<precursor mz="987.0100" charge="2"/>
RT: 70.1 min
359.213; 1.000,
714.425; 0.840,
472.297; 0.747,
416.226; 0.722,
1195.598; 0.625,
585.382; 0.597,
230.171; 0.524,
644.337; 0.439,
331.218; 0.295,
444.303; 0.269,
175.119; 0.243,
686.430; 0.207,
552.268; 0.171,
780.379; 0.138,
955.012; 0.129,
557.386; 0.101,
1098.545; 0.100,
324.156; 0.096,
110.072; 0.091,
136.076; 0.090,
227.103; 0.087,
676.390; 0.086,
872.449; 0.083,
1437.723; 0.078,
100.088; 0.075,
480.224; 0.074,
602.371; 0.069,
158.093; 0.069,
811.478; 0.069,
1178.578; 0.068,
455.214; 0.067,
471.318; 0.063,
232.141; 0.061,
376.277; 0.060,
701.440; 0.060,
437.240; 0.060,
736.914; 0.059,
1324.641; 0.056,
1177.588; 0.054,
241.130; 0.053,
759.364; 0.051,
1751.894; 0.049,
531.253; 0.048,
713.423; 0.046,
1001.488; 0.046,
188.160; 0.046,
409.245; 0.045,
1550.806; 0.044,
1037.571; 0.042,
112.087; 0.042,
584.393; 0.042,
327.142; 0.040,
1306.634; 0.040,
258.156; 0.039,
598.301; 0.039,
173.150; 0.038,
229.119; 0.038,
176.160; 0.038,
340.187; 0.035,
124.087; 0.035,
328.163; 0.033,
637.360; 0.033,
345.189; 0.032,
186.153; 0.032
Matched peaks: [(112.087, "imm. R-17"), (158.093, "y(1)-17"), (175.119, "y(1)"), (227.103, "internal EP"), (229.119, "internal ID"), (230.171, "tag ion"), (258.156, "y(2)-64"), (324.156, "internal EPP"), (331.218, "a(1)"), (340.187, "internal LEP"), (345.189, "y(3)-64"), (359.213, "b(1)"), (416.226, "y(4)-64"), (437.240, "internal LEPP"), (444.303, "a(2)"), (455.214, "internal PEID"), (472.297, "b(2)"), (480.224, "y(4)"), (531.253, "y(5)-64"), (552.268, "internal PPEID"), (557.386, "a(3)"), (585.382, "b(3)"), (644.337, "y(6)-64"), (686.430, "a(4)"), (714.425, "b(4)"), (759.364, "y(7)-64"), (811.478, "b(5)"), (872.449, "y(8)-64"), (955.012, "parent-64^2"), (1001.488, "y(9)-64"), (1037.571, "b(7)"), (1098.545, "y(10)-64"), (1195.598, "y(11)-64"), (1324.641, "y(12)-64"), (1437.723, "y(13)-64"), (1550.806, "y(14)-64")]
Top candidate: [TMT6plex]-EILEPPEIDLDASM[Oxidation]R (firm, 99%)
Modified residues: a TMT 6/10/11-plex tag on the N-terminus and oxidation on M14
Molecular formula: C82[13C]4H142N19[15N]O30S
Monoisotopic mass: 1972.0026 Da
Error: +1.4 ppm
Intensity explained: 84%
Bonds covered: 8 of 14
Source protein: Titin (Ttn, A2ASS6)
Taxon: Mus musculus
Precursor neutral mass: 1972.005 Da

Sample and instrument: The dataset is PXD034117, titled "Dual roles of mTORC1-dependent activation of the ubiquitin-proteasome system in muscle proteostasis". The sample originates from Mus musculus. The sample: material: skeletal muscle. The protease here was trypsin. Recorded on Q Exactive HF.